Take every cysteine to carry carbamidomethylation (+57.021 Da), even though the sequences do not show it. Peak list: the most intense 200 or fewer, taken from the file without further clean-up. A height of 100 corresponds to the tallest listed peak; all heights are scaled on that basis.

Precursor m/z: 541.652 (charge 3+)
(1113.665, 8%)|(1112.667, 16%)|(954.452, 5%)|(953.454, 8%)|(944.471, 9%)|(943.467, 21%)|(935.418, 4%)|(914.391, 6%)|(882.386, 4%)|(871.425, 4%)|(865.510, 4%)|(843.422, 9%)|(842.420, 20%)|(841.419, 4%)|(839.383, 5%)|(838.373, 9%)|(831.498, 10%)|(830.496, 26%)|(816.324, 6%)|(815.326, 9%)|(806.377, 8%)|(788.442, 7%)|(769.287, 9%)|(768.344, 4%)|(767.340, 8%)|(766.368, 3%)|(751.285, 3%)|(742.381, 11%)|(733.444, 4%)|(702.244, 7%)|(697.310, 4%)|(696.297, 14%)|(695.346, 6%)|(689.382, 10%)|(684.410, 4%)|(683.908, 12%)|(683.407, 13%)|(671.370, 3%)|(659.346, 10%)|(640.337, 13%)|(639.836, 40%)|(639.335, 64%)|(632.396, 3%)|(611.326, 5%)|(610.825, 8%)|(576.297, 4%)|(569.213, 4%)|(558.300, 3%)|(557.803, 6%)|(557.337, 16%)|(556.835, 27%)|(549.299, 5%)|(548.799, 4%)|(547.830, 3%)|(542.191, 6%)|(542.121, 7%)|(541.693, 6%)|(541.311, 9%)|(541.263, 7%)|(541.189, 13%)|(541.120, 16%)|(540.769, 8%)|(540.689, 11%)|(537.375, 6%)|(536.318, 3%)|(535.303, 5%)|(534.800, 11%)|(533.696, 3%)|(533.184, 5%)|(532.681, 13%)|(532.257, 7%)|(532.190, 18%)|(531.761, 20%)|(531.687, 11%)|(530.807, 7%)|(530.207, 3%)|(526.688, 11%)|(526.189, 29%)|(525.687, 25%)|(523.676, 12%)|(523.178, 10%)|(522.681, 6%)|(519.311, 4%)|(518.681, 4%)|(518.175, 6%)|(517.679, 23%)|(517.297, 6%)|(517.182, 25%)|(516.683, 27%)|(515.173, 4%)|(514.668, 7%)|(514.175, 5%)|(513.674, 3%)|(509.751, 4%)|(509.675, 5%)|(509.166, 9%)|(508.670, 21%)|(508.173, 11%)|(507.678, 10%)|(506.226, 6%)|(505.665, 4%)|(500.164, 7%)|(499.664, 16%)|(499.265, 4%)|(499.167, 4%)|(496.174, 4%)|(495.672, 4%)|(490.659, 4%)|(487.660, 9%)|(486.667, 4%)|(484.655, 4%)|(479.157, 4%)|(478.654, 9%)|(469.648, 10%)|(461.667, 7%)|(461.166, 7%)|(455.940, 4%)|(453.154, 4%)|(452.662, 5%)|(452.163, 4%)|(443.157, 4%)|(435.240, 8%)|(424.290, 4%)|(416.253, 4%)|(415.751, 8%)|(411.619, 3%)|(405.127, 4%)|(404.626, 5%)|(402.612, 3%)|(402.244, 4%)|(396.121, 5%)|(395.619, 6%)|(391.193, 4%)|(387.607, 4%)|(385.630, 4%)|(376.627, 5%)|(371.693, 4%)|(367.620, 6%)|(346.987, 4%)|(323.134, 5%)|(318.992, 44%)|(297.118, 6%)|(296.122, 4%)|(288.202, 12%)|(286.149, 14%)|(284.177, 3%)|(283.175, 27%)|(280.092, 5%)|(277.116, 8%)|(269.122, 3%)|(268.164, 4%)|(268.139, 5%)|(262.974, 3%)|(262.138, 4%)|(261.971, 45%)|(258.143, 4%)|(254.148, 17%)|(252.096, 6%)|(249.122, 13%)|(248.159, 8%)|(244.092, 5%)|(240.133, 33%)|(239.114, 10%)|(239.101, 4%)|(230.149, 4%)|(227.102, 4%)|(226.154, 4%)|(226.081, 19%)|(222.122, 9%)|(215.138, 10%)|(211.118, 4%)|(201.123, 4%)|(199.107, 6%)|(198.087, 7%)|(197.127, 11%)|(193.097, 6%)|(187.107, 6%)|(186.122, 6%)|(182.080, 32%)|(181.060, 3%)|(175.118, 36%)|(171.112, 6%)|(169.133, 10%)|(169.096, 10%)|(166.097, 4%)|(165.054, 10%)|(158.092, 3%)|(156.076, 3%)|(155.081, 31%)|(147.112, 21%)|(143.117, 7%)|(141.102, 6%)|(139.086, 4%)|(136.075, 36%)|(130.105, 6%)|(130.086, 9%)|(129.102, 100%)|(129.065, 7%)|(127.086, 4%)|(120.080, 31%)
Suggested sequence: EKPGVPGKPTITAVTK [0.80]
Observed mass: 1621.934 Da
What each peak is:
mz,ion
129.102,y1-H2O
130.086,y1-NH3
130.105,y1-H2O isotope
147.112,y1
169.096,b3-H2O++
201.123,y4-NH3++
230.149,a2
240.133,b2-H2O
248.159,y2
258.143,b2
415.751,y8++
416.253,y8++ isotope
455.940,y14+++
519.311,y5
547.830,y11-H2O++
556.835,y11++
557.337,y11++ isotope
632.396,y6
683.407,y14++
683.908,y14++ isotope
684.410,y14++ 2nd isotope
733.444,y7
830.496,y8
831.498,y8 isotope
1112.667,y11
1113.665,y11 isotope

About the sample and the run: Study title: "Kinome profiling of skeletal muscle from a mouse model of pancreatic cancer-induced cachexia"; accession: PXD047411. Organism of origin: Mus musculus. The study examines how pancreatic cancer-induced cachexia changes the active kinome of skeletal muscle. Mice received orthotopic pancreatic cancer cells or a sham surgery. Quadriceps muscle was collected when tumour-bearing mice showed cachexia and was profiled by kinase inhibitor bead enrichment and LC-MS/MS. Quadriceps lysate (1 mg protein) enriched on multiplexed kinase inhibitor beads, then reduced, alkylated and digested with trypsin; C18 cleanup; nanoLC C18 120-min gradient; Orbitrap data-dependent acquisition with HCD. Experimental condition: strain: C57BL/6J; material: quadriceps muscle; extract: multiplexed kinase inhibitor bead enrichment. Protease used: trypsin. Setup: Q Exactive HF, HCD.